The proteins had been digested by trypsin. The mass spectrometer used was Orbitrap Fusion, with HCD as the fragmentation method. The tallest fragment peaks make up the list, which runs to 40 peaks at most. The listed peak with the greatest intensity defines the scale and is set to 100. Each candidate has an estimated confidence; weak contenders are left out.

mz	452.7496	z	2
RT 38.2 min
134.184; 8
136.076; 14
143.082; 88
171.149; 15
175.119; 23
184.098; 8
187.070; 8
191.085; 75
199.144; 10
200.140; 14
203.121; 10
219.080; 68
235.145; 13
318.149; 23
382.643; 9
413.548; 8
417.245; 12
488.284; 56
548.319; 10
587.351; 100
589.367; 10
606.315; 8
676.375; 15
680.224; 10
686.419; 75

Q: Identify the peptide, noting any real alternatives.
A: SMVVAIER
Estimated confidence: 0.99

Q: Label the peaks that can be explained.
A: int(VV-28) = 171.149 | y1 = 175.119 | a2 = 191.085 | int(VV) = 199.144 | b2 = 219.080 | b3 = 318.149 | y3 = 417.245 | y4 = 488.284 | y5 = 587.351 | y6 = 686.419

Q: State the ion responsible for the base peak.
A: Peak m/z 587.351 -> y5: the last 5 residues (VAIER), charge 1+.